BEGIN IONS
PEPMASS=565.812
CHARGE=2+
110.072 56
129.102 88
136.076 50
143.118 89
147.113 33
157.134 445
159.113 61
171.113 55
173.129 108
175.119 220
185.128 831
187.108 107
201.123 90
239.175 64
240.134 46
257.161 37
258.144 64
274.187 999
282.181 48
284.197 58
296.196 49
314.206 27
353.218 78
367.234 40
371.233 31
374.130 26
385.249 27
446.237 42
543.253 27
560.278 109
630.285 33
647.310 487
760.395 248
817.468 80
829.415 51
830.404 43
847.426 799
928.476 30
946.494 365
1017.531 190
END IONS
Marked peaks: 143.12 = internal-AV-CO, 157.13 = a_2, 159.11 = internal-VS-CO, 171.11 = internal-AV, 173.13 = internal-SL-CO, 175.12 = y_1, 185.13 = b_2, 187.11 = internal-VS, 201.12 = internal-SL, 240.13 = internal-AVS-H2O, 257.16 = y_2-NH3, 258.14 = internal-AVS, 274.19 = y_2, 284.20 = b_3, 353.22 = b_4-H2O, 371.23 = b_4, 374.13 = internal-SNGD, 446.24 = y_4, 543.25 = y_5-NH3, 560.28 = y_5, 630.29 = y_6-NH3, 647.31 = y_6, 760.40 = y_7, 829.42 = y_8-H2O, 830.40 = y_8-NH3, 847.43 = y_8, 928.48 = y_9-H2O, 946.49 = y_9, 1017.53 = y_10
Potential peptides: {"IAVSLSNGDVR": "99%"}
Chemical formula: C47H83N15O17 | Monoisotopic mass: 1129.6091 Da | Explained intensity: 91% | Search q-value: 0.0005

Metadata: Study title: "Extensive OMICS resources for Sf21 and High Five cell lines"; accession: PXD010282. Species in the dataset: Spodoptera frugiperda and Trichoplusia ni. Conditions of this sample: strain: Sf21; material: cells; extract: tryptic peptides, high pH reversed-phase prefractionated; method: MaxQuant Andromeda peak list, HCD FTMS. The proteins were cleaved with trypsin. These are deconvoluted peaks, so an ion of higher charge, the precursor included, can appear at its 1+ m/z.